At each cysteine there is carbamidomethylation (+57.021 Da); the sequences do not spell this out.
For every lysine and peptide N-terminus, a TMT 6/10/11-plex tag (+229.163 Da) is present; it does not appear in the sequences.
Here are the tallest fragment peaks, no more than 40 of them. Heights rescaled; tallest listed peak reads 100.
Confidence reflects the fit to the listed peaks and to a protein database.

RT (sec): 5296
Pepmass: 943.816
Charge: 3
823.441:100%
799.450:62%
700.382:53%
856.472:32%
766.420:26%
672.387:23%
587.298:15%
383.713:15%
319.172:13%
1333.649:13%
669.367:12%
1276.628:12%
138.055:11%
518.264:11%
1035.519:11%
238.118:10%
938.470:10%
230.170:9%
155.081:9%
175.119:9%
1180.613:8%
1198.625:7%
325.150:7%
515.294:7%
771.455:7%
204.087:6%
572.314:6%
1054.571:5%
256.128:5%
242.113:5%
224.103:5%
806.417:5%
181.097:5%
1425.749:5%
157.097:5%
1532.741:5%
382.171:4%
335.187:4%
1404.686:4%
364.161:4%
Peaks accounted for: {"155.081": "internal GP", "157.097": "internal VG", "175.119": "y1", "224.103": "internal GPS-H2O", "230.170": "intact tag", "238.118": "internal GPT-H2O", "242.113": "internal GPS", "256.128": "internal GPT", "319.172": "y3", "335.187": "y7²⁺", "383.713": "y8²⁺", "515.294": "y5", "518.264": "y11²⁺", "572.314": "y6", "587.298": "b4", "669.367": "y7", "672.387": "a5", "700.382": "b5", "766.420": "y8", "771.455": "a6", "799.450": "b6", "806.417": "y9-NH3", "823.441": "y9", "856.472": "b7", "938.470": "y10", "1035.519": "y11", "1054.571": "b9", "1180.613": "b11-H2O", "1198.625": "b11", "1276.628": "y14", "1333.649": "y15", "1404.686": "y16", "1425.749": "b14", "1532.741": "y18"}
Peptide: GENGIVGPTGSVGAAGPSGPN(+0.98)GPPGPVGSR 99%
Chemical formula: C117[13C]4H194N35[15N]O42 | Monoisotopic mass: 2828.4256 Da | Share of listed intensity explained: 93% | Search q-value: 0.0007 | From protein: Collagen alpha-2(I) chain (Col1a2, Q01149) | Protein positions: 754-783 | Protein's organism: Mus musculus | Neutral mass: 2828.426 Da

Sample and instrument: The sample comes from Mus musculus. The protease here was trypsin. Instrument: Q Exactive; fragmentation: HCD.